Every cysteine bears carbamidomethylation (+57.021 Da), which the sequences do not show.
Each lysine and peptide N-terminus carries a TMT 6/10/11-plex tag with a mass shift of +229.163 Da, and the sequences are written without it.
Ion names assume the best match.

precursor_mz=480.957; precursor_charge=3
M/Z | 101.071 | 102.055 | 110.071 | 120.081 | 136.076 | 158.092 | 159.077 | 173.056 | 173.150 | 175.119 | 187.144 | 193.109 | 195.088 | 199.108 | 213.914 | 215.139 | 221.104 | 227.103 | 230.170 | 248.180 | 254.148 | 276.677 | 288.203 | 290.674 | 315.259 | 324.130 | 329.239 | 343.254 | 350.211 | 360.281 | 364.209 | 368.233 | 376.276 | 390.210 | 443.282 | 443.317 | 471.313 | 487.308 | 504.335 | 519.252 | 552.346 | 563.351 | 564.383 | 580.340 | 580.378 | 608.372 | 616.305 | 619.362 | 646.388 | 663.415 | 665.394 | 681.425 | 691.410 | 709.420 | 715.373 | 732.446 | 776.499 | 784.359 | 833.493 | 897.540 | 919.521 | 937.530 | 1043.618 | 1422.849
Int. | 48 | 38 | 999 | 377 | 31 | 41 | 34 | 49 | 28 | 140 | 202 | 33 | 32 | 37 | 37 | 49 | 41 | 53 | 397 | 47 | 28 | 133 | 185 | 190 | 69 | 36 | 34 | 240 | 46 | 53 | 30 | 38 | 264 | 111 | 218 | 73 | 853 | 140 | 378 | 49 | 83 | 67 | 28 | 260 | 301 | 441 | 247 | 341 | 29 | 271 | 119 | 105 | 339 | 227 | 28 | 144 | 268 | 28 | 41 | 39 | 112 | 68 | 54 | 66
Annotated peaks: 101.071 (imm Q), 110.071 (imm H), 187.144 (int TL-CO), 215.139 (int TL), 230.170 (intact tag), 315.259 (a1), 343.254 (b1), 376.276 (y1), 443.317 (a2), 471.313 (b2), 487.308 (y2-NH3), 504.335 (y2), 580.378 (a3), 608.372 (b3), 619.362 (y3), 681.425 (a4), 691.410 (b4-H2O), 709.420 (b4), 732.446 (y4), 833.493 (y5), 919.521 (b6-H2O), 937.530 (b6)
Peptide matches:
#1 LQHTLDQK (very strong, 99%)
Chemical formula: C58[13C]8H111N15[15N]2O18
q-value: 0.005
Protein's organism: Homo sapiens
Observed mass: 1439.849 Da
Stretches of unproven order: none

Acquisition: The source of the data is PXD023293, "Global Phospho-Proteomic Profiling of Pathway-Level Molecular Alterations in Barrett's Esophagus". organism=Homo sapiens. Sample details: material: esophageal biopsy; multiplexed: Barrett's esophagus, paired adjacent normal and non-Barrett's control biopsies. Protease used: trypsin. Acquisition was done on Q Exactive HF-X. Peaks come from MaxQuant's processed lists, in which most multiply charged fragments are given as 1+.